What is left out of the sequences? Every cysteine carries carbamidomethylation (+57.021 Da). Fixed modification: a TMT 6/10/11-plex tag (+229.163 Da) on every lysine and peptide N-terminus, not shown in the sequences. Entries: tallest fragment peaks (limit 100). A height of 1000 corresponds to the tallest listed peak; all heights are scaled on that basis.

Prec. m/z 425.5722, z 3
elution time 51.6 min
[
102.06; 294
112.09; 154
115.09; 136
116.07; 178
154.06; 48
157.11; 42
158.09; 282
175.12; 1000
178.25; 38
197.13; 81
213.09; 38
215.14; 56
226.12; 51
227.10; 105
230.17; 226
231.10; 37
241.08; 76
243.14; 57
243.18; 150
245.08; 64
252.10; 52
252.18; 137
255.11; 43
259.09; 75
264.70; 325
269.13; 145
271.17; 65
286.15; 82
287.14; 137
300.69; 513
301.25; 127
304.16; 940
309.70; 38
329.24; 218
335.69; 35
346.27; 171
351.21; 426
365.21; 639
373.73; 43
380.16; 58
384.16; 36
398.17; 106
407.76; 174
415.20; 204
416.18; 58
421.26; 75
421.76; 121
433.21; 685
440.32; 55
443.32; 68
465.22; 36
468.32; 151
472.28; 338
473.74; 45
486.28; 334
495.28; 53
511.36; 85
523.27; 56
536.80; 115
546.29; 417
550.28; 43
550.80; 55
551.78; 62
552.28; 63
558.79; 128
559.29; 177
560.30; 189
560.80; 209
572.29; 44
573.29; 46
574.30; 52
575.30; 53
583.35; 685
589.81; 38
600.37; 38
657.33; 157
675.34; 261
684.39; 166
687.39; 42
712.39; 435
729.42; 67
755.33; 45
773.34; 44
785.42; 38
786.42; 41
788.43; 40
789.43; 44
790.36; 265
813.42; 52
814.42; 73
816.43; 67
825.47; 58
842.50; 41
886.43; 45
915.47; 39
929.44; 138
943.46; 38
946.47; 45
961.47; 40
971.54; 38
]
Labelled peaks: y1 (175.12), y2 (304.16), y3 (433.21), y4 (546.29), y5 (675.34), y6 (790.36), y7 (946.47), y7(2+) (473.74), b1 (329.24), b2(2+) (243.18), b3 (600.37), b3(2+) (300.69), b4 (729.42), b4(2+) (365.21), b5 (842.50), b5(2+) (421.76), b6 (971.54), b6(2+) (486.28), b7(2+) (550.80), y1-18 (157.11), y1-17 (158.09), y2-18 (286.15), y2-17 (287.14), y3-18 (415.20), y3-17 (416.18), y5-18 (657.33), y6-17 (773.34), y7-17 (929.44), y7-17(2+) (465.22), b2-17 (468.32), b3-17 (583.35), b4-17 (712.39), b5-17 (825.47), a1 (301.25), internal-EI-28 (215.14), internal-EE-28 (231.10), internal-EE-18 (241.08), internal-EI (243.14), internal-DE (245.08), internal-EE (259.09), Imm-E (102.06), Imm-R-17 (112.09), whole tag (230.17)
Potential peptides:
1. VRDEIEER (confidence 99%)
Molecular formula: C50[13C]4H92N15[15N]O19; Theoretical neutral mass: 1273.6829 Da; Error: +9.3 ppm; From protein: Arsenate reductase (arsC, B8G153); Organism: Desulfitobacterium hafniense

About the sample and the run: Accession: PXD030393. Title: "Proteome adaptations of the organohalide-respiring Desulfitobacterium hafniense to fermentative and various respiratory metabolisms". Biological source: Desulfitobacterium hafniense DCB-2. Sample conditions: strain: DCB-2; material: cells; extract: OFF-Gel peptide fraction; fraction: 02. The digestion used trypsin. How were the spectra acquired? On Orbitrap Fusion Lumos, using HCD.